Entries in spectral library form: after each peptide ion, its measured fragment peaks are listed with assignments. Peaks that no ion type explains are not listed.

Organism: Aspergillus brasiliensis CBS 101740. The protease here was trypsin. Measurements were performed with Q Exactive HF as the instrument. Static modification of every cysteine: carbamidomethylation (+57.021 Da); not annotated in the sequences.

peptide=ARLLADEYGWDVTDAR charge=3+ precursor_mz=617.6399
136.076 100 Y immonium
159.091 64 W immonium
175.119 35 y1+
246.156 63 y2+
561.292 42 y5+
640.370 27 b6+
676.318 47 y6+
769.415 82 b7+
919.418 37 y8+
989.511 41 b9+
How sure: 0.99

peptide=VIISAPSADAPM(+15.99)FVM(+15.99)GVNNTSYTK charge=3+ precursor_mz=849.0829
185.091 18 int PS
185.165 89 a2+
201.124 15 int IS
213.159 100 b2+
245.095 34 int PM(+15.99)
248.160 14 y2+
326.243 21 b3+
371.154 32 int PSAD
392.161 15 int PM(+15.99)F
395.268 22 b4-H2O+
411.225 12 y3+
413.272 17 b4+
442.192 33 int PSADA
484.310 17 b5+
498.254 14 y4+
713.339 16 y6+
778.871 26 y14-CH4SO++
810.866 26 y14++
811.374 30 y14++ 13C
827.388 43 y7+
983.475 69 y9+
1066.511 30 y10-CH4SO+
1130.516 71 y10+
1376.643 14 y12+
1620.744 21 y14+
1691.745 15 y15+
How sure: 0.99